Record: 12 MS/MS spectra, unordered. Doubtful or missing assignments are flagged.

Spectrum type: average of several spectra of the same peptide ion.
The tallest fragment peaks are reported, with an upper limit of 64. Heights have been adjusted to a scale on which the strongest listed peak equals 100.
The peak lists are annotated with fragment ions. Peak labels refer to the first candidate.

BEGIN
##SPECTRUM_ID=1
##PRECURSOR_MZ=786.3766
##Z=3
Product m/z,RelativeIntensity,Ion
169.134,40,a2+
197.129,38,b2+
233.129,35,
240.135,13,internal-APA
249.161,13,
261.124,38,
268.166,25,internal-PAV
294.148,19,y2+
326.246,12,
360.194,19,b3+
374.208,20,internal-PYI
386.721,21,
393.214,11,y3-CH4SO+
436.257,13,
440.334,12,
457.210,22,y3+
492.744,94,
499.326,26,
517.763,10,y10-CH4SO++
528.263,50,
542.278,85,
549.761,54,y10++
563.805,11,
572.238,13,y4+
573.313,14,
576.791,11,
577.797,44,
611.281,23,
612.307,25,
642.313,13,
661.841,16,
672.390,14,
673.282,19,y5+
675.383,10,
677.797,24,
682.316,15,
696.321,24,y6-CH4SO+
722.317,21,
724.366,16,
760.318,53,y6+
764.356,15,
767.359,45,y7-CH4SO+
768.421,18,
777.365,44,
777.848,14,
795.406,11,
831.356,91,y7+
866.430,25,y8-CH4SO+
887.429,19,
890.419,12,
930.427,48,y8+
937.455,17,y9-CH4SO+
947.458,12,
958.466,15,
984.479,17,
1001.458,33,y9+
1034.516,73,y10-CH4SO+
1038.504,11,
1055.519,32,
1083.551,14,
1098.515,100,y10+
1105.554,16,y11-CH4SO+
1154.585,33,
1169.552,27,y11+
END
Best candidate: VPYIAQVM(+57.02)NDAPAVASTDYM(+15.99)K (90%); alternatively VPYIAQVMND(+57.02)APAVASTDYM(+15.99)K (10%)
Elemental formula: C103H161N25O34S2 | Calculated monoisotopic mass: 2356.1079 Da | Protein match: Pyruvate dehydrogenase E1 component (aceE, P0AFG8) | Location: 786-806

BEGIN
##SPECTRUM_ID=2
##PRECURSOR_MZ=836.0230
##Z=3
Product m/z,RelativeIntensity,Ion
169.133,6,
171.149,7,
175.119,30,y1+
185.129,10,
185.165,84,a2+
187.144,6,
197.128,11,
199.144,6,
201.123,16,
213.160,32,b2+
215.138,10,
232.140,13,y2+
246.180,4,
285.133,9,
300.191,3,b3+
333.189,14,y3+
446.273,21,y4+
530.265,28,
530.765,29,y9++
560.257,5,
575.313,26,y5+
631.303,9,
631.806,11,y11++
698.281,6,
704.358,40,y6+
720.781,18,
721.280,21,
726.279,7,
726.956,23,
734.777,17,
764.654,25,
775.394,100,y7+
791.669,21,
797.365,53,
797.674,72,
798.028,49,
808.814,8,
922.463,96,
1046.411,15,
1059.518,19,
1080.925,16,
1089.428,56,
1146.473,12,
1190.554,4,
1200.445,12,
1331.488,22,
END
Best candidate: VLSC(+57.02)GNGGSHC(+57.02)DAMHF(+0.98)AEELTGR (99%)
Elemental formula: C101H156N32O37S3 | Calculated monoisotopic mass: 2505.0471 Da | Protein match: Phosphoheptose isomerase (gmhA, P63224) | Location: 47-69

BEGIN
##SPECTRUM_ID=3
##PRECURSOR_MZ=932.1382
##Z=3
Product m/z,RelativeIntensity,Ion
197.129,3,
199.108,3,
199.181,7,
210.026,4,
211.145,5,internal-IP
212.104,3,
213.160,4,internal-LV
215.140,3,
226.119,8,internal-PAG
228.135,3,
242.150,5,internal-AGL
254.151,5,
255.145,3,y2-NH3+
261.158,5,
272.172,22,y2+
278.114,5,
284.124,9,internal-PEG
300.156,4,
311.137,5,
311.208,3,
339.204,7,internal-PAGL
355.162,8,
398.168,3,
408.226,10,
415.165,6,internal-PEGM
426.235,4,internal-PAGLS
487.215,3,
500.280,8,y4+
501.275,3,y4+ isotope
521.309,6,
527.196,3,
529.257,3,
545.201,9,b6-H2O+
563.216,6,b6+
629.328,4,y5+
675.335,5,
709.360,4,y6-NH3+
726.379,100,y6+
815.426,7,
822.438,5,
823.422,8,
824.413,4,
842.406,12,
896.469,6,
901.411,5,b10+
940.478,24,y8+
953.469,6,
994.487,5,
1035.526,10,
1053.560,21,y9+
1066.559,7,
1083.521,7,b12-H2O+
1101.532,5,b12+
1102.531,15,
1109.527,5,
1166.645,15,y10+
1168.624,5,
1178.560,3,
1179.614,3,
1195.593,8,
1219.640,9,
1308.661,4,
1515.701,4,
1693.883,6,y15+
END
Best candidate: GDSMTAPAGLSIPEGMIILVDPEVEPR (90%)
Elemental formula: C121H200N30O41S2 | Calculated monoisotopic mass: 2793.3929 Da

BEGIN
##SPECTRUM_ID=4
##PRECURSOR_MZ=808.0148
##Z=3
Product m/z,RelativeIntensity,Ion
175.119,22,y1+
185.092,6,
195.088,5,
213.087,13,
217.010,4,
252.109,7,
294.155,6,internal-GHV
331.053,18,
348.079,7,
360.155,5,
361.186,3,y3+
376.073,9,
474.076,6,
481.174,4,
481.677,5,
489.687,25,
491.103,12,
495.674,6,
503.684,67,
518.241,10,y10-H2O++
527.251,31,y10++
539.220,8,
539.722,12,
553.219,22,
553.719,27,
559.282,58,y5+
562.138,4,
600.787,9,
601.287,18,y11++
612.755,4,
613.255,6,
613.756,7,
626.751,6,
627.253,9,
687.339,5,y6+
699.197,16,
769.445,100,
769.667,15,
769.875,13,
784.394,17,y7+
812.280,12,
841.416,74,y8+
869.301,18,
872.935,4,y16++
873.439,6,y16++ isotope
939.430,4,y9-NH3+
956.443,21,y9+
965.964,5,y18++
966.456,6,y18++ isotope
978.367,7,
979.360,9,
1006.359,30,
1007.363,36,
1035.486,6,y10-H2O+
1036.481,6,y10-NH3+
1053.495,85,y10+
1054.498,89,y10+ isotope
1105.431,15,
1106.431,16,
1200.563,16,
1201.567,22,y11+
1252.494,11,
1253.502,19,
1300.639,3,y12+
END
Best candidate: C(+57.02)GNC(+57.02)DAHLGHVF(+0.98)PDGPQPTGER (99%)
Elemental formula: C100H148N32O35S2 | Calculated monoisotopic mass: 2421.0226 Da | Protein match: Peptide methionine sulfoxide reductase MsrB (msrB, P0A746) | Location: 95-116

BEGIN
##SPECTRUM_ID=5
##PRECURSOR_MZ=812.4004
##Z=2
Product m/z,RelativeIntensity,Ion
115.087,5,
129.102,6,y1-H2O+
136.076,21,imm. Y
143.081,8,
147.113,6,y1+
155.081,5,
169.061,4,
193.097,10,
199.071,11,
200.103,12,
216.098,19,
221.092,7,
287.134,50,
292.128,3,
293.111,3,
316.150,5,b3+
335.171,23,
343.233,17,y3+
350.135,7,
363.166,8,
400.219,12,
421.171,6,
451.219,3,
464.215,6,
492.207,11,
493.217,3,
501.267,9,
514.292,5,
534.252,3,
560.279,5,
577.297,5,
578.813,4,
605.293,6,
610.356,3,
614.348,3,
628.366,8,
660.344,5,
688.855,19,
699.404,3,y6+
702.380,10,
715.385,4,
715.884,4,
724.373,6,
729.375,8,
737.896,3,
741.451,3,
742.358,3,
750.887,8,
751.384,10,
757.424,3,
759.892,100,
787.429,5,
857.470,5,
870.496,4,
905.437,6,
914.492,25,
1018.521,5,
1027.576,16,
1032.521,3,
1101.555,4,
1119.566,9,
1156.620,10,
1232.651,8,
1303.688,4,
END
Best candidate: VTDYLQ(+0.98)M(+15.99)GQEVPVK (60%); alternatively VTDYLQM(+15.99)GQ(+0.98)EVPVK (30%)
Protein match: Polyribonucleotide nucleotidyltransferase (pnp, P05055) | Location: 662-675

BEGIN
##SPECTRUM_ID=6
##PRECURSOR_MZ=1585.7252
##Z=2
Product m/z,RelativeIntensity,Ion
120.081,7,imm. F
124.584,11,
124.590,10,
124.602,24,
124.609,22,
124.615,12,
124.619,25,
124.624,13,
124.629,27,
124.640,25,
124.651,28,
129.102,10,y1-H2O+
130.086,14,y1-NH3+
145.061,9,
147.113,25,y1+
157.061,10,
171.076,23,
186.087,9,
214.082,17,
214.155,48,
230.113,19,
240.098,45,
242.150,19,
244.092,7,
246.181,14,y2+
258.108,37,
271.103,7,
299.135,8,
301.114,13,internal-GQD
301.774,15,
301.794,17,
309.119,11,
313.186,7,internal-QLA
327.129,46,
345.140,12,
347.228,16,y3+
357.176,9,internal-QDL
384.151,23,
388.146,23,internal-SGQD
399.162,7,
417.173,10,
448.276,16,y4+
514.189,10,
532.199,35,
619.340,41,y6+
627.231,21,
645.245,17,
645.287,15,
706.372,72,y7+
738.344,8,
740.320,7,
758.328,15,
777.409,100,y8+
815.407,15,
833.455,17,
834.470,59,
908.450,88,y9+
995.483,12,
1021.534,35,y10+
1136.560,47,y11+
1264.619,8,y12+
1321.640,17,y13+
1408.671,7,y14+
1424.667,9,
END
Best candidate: AVLMMFFPQLAM(+15.99)AAGS(+79.97)SGQDLMASGNTTVK (50%); alternatively AVLMM(+15.99)FFPQLAMAAGS(+79.97)SGQDLMASGNTTVK (20%); alternatively AVLM(+15.99)MFFPQLAMAAGS(+79.97)SGQDLMASGNTTVK (15%)
Protein match: Pilin (traA, P04737) | Location: 39-68

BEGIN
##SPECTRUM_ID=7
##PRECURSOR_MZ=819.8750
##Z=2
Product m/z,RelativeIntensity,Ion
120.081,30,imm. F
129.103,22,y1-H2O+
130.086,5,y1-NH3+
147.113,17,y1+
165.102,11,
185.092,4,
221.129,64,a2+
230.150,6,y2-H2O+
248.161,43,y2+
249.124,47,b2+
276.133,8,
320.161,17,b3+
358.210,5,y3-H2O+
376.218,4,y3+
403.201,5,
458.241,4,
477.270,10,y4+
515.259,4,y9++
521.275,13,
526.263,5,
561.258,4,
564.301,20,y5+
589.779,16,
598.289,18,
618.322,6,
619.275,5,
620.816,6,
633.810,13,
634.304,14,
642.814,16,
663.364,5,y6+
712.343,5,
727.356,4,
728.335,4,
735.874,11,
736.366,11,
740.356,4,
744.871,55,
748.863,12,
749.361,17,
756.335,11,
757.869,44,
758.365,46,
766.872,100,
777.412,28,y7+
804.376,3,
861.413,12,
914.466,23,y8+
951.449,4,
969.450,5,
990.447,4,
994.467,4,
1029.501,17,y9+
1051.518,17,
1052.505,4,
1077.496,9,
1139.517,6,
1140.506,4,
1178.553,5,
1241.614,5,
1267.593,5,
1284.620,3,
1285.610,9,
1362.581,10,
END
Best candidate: TFAT(+42.01)M(+15.99)DHNVSTQTK (99%)
Elemental formula: C68H107N19O26S | Calculated monoisotopic mass: 1637.7355 Da | Protein match: 3-isopropylmalate dehydratase large subunit (leuC, P0A6A6) | Location: 57-70

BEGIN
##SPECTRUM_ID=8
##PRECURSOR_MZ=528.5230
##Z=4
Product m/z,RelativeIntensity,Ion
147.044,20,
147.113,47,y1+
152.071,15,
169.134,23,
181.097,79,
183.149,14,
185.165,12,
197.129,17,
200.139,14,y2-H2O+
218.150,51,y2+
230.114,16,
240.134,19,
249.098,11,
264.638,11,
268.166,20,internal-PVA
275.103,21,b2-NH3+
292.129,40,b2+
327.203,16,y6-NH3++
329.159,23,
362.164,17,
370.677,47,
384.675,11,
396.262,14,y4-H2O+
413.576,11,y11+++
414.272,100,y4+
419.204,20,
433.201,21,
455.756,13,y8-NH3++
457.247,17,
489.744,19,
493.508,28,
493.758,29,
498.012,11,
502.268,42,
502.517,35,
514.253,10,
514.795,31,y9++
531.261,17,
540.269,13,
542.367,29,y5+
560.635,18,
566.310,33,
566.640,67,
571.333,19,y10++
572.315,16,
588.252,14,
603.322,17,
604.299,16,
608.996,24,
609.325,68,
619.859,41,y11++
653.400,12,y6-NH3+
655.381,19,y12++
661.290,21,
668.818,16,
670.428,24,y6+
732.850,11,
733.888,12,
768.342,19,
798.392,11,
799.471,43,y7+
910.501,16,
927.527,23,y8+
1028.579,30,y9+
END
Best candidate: YQQHGM(+57.02)APLTQEQKPVAK (80%); alternatively YQQH(+57.02)GMAPLTQEQKPVAK (15%)
Protein match: Cell division protein FtsZ (ftsZ, P0A9A6) | Location: 339-356

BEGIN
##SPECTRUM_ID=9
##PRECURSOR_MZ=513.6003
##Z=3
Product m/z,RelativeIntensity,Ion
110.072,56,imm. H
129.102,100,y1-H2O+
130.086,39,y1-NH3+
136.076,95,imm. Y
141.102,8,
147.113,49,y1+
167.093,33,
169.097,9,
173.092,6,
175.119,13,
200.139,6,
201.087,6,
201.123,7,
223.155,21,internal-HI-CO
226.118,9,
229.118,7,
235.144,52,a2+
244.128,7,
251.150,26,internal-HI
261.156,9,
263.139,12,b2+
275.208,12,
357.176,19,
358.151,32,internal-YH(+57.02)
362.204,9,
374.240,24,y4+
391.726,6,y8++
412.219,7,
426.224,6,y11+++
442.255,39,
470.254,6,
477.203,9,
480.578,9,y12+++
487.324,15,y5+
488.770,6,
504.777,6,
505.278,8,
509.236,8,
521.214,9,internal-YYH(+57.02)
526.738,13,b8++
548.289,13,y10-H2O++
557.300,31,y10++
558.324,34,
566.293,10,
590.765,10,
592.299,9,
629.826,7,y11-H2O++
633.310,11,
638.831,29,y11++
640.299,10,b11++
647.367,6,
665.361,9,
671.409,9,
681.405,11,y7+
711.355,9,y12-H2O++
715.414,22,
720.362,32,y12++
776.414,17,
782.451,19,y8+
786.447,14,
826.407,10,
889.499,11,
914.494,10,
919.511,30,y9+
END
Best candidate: VYYH(+57.02)HTGHIGGIK (70%); alternatively VYYHH(+57.02)TGHIGGIK (30%)
Protein match: Large ribosomal subunit protein uL13 (rplM, P0AA10) | Location: 73-85

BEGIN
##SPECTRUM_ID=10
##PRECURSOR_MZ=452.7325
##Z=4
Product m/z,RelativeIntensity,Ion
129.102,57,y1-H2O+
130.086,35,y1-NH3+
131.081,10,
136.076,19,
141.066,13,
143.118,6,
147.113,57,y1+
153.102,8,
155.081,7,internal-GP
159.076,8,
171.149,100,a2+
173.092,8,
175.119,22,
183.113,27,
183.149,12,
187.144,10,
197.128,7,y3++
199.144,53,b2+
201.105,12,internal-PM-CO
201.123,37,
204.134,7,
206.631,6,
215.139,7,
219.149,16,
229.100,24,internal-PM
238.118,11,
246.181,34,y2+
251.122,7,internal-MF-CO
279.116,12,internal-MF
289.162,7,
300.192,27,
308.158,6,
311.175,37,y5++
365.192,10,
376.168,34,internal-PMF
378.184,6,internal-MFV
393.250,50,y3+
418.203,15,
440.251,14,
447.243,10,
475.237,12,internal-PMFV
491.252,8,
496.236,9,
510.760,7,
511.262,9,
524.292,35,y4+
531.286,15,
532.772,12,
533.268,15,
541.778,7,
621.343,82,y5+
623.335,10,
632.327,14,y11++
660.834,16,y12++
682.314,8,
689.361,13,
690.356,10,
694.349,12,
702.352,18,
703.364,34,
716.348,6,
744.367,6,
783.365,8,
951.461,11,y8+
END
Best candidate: VVMT(+57.02)GPSKDNTPMFVK (99%)
Elemental formula: C79H130N20O24S2 | Calculated monoisotopic mass: 1806.9008 Da | Protein match: Glyceraldehyde-3-phosphate dehydrogenase A (gapA, P0A9B2) | Location: 117-132

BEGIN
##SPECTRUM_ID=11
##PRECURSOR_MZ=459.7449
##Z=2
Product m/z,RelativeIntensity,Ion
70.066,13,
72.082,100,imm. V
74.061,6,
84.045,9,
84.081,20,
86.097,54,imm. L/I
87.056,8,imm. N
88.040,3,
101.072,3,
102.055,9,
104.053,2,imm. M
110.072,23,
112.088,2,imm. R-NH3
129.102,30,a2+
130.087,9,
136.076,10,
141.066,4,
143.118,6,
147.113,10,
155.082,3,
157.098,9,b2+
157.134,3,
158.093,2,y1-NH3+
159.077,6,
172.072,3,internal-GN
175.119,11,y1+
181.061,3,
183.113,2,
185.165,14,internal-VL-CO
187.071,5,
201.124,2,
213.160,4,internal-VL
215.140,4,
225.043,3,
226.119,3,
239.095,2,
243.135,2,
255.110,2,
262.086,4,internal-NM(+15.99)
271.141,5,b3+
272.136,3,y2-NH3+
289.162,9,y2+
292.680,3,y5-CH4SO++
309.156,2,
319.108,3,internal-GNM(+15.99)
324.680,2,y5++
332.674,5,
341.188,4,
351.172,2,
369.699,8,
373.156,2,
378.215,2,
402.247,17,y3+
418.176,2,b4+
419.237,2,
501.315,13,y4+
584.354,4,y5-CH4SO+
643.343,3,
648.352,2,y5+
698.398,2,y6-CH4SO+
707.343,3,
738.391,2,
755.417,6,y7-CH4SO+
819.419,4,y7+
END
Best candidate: VGNM(+15.99)VLNR (99%)
Elemental formula: C37H67N13O12S | Calculated monoisotopic mass: 917.4753 Da

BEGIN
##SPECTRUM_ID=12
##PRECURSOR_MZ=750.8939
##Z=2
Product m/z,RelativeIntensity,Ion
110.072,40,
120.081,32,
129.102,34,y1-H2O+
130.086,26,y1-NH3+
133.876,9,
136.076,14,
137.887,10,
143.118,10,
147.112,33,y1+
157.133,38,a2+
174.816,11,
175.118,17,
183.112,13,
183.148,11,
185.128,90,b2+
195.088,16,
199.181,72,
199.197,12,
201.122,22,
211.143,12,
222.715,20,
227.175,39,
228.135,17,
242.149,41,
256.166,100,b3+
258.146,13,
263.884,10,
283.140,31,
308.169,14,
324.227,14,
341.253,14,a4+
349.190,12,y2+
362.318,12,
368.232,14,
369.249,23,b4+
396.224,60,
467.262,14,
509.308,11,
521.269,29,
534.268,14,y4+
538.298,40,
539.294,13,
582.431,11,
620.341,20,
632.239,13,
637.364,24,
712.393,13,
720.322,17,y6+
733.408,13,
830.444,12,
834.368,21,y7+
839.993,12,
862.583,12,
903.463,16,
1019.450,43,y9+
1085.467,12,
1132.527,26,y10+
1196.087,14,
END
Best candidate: ALALLNANGENAW(+15.99)K (99%)
Elemental formula: C66H105N19O21 | Calculated monoisotopic mass: 1499.7732 Da | Protein match: Phosphoribosylformylglycinamidine cyclo-ligase (purM, P08178) | Location: 316-329

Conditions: The sample was obtained from Escherichia coli. How were the ions fragmented? By HCD.